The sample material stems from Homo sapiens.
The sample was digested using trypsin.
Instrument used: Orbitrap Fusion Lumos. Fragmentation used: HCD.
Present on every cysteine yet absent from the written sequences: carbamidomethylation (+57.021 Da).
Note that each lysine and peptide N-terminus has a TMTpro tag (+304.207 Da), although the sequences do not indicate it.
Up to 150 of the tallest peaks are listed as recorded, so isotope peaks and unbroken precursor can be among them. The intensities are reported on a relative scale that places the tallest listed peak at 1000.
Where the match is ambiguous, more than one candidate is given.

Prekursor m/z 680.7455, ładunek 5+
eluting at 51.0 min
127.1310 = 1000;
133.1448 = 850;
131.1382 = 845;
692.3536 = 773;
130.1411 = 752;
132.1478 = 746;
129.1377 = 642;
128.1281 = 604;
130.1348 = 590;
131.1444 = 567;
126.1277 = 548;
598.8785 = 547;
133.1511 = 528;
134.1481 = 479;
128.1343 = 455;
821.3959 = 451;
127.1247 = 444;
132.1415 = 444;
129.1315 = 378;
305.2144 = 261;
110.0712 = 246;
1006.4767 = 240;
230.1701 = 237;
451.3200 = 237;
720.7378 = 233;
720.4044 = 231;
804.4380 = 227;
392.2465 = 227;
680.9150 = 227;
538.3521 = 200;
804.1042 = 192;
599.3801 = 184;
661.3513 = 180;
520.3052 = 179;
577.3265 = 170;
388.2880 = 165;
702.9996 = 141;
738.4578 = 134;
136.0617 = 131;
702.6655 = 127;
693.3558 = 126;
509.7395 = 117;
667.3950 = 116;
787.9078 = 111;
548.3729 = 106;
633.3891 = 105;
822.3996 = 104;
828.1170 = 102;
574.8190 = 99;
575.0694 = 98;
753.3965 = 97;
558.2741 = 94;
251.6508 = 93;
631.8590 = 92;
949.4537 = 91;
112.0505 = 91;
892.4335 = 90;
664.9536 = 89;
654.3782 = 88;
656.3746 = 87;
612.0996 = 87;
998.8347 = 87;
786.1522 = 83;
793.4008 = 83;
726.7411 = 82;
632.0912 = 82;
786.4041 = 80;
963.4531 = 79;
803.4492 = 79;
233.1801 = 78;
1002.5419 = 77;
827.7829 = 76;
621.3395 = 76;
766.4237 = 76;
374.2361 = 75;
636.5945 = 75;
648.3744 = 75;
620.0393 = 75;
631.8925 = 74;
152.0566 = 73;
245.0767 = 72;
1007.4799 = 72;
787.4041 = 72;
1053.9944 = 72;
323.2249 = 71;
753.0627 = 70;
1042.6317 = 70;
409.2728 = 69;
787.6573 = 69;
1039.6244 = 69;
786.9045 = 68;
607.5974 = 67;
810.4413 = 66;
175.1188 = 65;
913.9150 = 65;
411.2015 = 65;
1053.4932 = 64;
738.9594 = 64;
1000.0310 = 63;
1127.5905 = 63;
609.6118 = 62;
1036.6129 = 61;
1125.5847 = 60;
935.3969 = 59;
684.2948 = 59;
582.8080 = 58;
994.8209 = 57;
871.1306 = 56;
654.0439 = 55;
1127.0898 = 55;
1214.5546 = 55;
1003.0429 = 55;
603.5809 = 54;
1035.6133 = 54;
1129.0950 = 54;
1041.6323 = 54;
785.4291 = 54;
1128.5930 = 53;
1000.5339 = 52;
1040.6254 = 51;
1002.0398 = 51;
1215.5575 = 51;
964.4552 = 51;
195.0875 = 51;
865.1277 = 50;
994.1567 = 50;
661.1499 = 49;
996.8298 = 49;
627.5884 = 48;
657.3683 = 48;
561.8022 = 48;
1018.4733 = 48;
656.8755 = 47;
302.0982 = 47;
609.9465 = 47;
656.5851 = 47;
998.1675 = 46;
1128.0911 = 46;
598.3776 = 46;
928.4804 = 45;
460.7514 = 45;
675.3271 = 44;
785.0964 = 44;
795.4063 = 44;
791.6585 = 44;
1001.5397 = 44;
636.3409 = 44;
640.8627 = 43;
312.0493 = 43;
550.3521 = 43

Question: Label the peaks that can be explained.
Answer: tag reporter (127.1310), tag reporter (133.1448), tag reporter (131.1382), b4 (692.3536), tag reporter (130.1411), tag reporter (132.1478), tag reporter (129.1377), tag reporter (128.1281), tag reporter (130.1348), tag reporter (131.1444), tag reporter (126.1277), y5^2 (598.8785), tag reporter (133.1511), tag reporter (134.1481), tag reporter (128.1343), b5 (821.3959), tag reporter (127.1247), tag reporter (132.1415), tag reporter (129.1315), cleaved tag (305.2144), immonium H (110.0712), b8 (1006.4767), y1 (451.3200), b1 (392.2465), y2 (538.3521), y5^2 13C (599.3801), precursor-98^5 13C (661.3513), b2 (520.3052), b3 (577.3265), y8-98^2 (738.4578), b4 13C (693.3558), y3 (667.3950), y6-98^2 (633.3891), b5 13C (822.3996), y14^3 13C (753.3965), b7 (949.4537), b6 (892.4335), a5 (793.4008), b8 13C (1007.4799), b18-98^2 13C (1053.9944), y14^3 (753.0627), int. LS(ph)PK (810.4413), b15^2 (913.9150), b18-98^2 (1053.4932), y8-98^2 13C (738.9594), b15^3 (609.6118), precursor-98^5 (661.1499), int. GDE (302.0982), b15^3 13C (609.9465), b4-17 (675.3271), y4^2 (550.3521)

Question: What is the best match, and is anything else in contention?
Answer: SQGDEAGGHGEDRPEPLS(ph)PKESK (confident)